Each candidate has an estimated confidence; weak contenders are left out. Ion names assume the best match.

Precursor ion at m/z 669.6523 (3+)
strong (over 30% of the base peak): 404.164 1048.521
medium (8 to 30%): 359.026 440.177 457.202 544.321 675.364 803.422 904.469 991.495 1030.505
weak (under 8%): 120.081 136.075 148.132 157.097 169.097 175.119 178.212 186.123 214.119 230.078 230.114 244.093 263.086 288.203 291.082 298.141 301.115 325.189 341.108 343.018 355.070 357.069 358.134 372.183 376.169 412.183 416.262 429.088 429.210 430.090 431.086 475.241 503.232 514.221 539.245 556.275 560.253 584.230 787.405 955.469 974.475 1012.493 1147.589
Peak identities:
mz,ion
1048.521,y9
404.164,b3
675.364,y5
991.495,y8
803.422,y6
904.469,y7
1030.505,y9-H2O
544.321,y4
1147.589,y10
175.119,y1
230.078,internal-DN
376.169,a3
358.134,internal-GADN
416.262,y3
263.086,a2
214.119,internal-NV
288.203,y2
503.232,b4
560.253,b5
301.115,internal-ADN
120.081,imm. F
244.093,internal-GAD
974.475,y8-NH3
291.082,b2
475.241,a4
157.097,internal-VG
230.114,internal-TQ
186.123,internal-NV-CO
Assignment: C[Pyro-carbamidomethyl]FIVGADNVGSTQMQQIR
Reliability: leaning
Precursor neutral mass: 2005.935 Da

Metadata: Species listed for the study: Spodoptera frugiperda and Trichoplusia ni. Recorded for this sample: strain: High Five; material: cells; extract: tryptic peptides, high pH reversed-phase prefractionated; method: MaxQuant Andromeda peak list, HCD FTMS. Proteins were subjected to digestion with trypsin. Note that fragments of known charge are reported as if singly charged.